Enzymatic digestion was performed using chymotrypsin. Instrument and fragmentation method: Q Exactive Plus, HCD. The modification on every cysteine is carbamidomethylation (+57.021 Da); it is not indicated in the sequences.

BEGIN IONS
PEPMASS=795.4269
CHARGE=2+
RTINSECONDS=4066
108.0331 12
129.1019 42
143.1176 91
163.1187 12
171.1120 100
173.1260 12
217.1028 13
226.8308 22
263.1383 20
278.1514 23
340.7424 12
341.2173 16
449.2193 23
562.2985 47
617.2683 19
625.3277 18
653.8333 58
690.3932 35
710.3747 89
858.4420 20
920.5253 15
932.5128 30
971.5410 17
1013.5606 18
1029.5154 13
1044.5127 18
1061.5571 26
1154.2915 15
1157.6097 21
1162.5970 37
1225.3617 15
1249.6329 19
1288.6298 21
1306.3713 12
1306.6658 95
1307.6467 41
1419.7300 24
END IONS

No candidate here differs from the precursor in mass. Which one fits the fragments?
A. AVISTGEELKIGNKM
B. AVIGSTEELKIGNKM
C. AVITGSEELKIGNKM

Candidate B: AVIGSTEELKIGNKM. Tally of matched b and y ions: 11 for A, 15 for B and 11 for C.

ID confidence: 0.99
Ions assigned:
- a2, 143.1176
- b2, 171.1120
- y2, 278.1514
- b4, 341.2173
- y4, 449.2193
- y5, 562.2985
- y11 2+, 625.3277
- y12 2+, 653.8333
- y6, 690.3932
- y13 2+, 710.3747
- y8, 932.5128
- y9-NH3, 1044.5127
- y9, 1061.5571
- y10, 1162.5970
- y11, 1249.6329
- y12-H2O, 1288.6298
- y12, 1306.6658
- y13, 1419.7300